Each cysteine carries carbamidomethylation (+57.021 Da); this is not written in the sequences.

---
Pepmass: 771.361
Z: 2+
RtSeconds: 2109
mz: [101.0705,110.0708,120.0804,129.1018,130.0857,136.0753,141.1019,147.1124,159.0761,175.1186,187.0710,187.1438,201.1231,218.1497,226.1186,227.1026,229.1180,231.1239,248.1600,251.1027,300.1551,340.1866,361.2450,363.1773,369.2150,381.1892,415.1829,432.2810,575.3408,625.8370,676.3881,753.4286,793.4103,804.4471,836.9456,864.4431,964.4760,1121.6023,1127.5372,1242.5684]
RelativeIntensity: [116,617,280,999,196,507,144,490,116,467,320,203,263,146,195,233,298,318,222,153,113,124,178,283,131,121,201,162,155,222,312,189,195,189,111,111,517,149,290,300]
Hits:
1. ADIDYCQTE[+14.0157]ALTK (90%)
Modified residues: methylation on E9
Elemental formula: C65H104N16O25S
Matched intensity: 58%
Neutral mass: 1540.707 Da
Order not fixed by the main ion series: A1-D2
Labelled peaks: 147.1124 y1; 248.1600 y2; 361.2450 y3; 432.2810 y4; 575.3408 y5; 676.3881 y6; 804.4471 y7; 964.4760 y8; 1127.5372 y9; 1242.5684 y10; 187.0710 b2; 300.1551 b3; 415.1829 b4; 129.1018 y1-18; 130.0857 y1-17; 159.0761 a2; 201.1231 int DI-28; 229.1180 int DI; 101.0705 Imm-Q; 136.0753 Imm-Y

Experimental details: Species: Prevotella intermedia ATCC 25611 = DSM 20706. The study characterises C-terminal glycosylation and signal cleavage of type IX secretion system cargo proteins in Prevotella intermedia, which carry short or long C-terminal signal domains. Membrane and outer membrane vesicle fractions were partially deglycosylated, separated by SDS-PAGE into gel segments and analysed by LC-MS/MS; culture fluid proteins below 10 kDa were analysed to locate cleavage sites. The sample: strain: ATCC 25611; medium: brain-heart infusion and tryptic soy broth with hemin, vitamin K and cysteine; time: 24 h growth. Cleavage enzyme: trypsin. Measured on Orbitrap Fusion Lumos.